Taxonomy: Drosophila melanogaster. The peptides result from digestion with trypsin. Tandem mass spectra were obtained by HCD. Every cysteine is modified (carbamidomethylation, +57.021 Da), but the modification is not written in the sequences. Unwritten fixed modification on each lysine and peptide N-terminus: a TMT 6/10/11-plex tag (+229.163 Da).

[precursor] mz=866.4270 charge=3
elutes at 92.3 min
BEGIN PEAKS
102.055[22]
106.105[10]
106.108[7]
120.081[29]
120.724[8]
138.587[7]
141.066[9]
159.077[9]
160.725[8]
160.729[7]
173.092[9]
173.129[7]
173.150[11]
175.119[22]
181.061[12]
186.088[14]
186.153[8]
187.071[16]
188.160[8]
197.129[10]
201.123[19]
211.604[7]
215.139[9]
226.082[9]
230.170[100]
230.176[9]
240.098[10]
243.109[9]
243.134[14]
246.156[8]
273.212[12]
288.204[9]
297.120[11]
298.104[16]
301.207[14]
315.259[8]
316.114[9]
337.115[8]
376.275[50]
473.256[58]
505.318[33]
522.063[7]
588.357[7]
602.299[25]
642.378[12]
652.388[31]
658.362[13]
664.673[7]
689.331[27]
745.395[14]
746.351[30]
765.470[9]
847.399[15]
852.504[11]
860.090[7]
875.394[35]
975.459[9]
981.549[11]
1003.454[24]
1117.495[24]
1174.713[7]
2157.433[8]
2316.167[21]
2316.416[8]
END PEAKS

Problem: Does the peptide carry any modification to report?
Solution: No modification to report.

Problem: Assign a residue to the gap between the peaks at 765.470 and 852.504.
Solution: They sit 87.034 apart, and that matches serine (S) (residue mass 87.032).

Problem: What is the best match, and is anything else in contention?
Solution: AGDESGEQNAEADIESLFEK
Probability: 99%
Alternatives: none

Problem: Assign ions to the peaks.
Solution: 376.275 (y1+) | 505.318 (y2+) | 652.388 (y3+) | 765.470 (y4+) | 852.504 (y5+) | 981.549 (y6+) | 301.207 (b1+) | 473.256 (b3+) | 602.299 (b4+) | 689.331 (b5+) | 746.351 (b6+) | 875.394 (b7+) | 1003.454 (b8+) | 1117.495 (b9+) | 273.212 (a1+) | 847.399 (a7+) | 975.459 (a8+) | 159.077 (internal GE-CO) | 173.129 (internal SL-CO) | 186.088 (internal NA) | 187.071 (internal GE) | 201.123 (internal SL) | 215.139 (internal IE-CO) | 243.109 (internal QN) | 243.134 (internal IE) | 298.104 (internal EAD-H2O) | 316.114 (internal EAD) | 102.055 (Imm-E) | 120.081 (Imm-F) | 230.170 (intact tag)

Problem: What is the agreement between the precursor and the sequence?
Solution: The expected m/z is 866.4255, making the error +1.8 ppm.